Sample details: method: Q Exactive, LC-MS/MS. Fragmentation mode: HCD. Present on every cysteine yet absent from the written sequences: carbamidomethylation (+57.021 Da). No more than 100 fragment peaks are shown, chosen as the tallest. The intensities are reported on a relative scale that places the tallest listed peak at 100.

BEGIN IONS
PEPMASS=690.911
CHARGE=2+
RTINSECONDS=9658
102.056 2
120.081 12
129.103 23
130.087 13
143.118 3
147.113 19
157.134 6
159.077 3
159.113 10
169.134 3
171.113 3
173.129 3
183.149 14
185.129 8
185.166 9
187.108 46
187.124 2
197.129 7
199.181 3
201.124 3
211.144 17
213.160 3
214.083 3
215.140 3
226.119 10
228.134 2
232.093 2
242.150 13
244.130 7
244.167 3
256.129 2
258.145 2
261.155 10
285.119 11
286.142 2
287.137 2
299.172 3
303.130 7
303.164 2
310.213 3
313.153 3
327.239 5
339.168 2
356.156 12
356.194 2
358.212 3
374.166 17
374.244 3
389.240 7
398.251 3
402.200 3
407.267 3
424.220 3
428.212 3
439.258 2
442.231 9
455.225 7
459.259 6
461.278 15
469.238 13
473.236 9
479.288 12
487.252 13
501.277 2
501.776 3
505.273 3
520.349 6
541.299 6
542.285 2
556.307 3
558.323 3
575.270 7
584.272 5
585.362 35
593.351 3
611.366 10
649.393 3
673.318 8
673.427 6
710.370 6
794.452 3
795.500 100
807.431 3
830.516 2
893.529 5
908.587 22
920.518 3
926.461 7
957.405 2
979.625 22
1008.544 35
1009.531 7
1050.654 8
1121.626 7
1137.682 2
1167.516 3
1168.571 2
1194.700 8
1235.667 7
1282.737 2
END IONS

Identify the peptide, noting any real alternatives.
VSGSAALPLPVLEK (high, 99%)

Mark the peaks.
m/z 102.056: immonium E
m/z 129.103: y1-18
m/z 130.087: y1-17
m/z 147.113: y1
m/z 157.134: AL-28 internal
m/z 159.077: SA internal
m/z 159.113: a2
m/z 169.134: PV-28 internal
m/z 183.149: LP-28 internal
m/z 185.129: AL internal
m/z 185.166: VL-28 internal
m/z 187.108: b2
m/z 197.129: PV internal
m/z 211.144: LP internal
m/z 213.160: VL internal
m/z 214.083: SGS-18 internal
m/z 226.119: b3-18
m/z 232.093: SGS internal
m/z 244.130: b3
m/z 258.145: y2-18
m/z 287.137: GSAA internal
m/z 303.130: SGSA internal
m/z 310.213: LPV internal
m/z 313.153: b4-18
m/z 389.240: y3
m/z 398.251: y7(2+)
m/z 402.200: b5
m/z 407.267: PLPV internal
m/z 439.258: PVLE internal
m/z 455.225: b6-18
m/z 473.236: b6
m/z 520.349: PLPVL internal
m/z 585.362: y5
m/z 649.393: PLPVLE internal
m/z 795.500: y7
m/z 908.587: y8
m/z 979.625: y9
m/z 1050.654: y10
m/z 1137.682: y11
m/z 1194.700: y12

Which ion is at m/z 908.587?
At m/z 908.587: y8, corresponding to the last 8 residues (LPLPVLEK), charge 1+.

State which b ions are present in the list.
b2, b3, b5 and b6.